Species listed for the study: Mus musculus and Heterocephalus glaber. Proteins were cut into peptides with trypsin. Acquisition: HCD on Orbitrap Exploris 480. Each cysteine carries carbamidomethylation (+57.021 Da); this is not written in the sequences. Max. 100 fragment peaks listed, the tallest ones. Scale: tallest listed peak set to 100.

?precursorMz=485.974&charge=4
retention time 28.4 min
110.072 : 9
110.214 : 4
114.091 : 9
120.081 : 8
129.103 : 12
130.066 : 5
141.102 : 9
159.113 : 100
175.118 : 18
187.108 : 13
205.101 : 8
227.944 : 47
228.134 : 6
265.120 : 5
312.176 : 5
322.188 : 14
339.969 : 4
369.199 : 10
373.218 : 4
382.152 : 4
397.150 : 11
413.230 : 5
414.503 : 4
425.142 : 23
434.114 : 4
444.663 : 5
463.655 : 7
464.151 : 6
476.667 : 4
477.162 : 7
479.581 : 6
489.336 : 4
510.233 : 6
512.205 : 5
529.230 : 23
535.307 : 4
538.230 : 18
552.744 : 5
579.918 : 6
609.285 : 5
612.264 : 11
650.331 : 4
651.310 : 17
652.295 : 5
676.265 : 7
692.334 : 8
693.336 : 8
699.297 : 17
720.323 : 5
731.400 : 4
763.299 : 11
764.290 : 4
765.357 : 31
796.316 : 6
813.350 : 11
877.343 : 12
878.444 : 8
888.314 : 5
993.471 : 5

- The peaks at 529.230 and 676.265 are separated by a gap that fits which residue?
  The difference is 147.035, which corresponds to methionine (M) with oxidation, residue mass 147.035.

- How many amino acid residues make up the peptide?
  Its length is 17 residues.

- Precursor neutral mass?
  1939.867 Da, from (m/z − 1.00728) × 4.

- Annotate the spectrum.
  175.118 (y1), 312.176 (y2), 369.199 (y3), 529.230 (y4), 265.120 (y4 2+), 676.265 (y5), 763.299 (y6), 382.152 (y6 2+), 877.343 (y7), 552.744 (y9 2+), 609.285 (y10 2+), 187.108 (b2), 512.205 (y4-NH3), 612.264 (y5-CH4SO), 699.297 (y6-CH4SO), 159.113 (a2), 425.142 (int DDGH), 110.072 (immonium H)

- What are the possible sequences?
  1) SVDDGHIININSM(ox)CGHR - almost certain, 99%

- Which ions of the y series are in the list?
  y1, y2, y3, y4, y5, y6, y7, y9 and y10.

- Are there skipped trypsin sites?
  None were missed.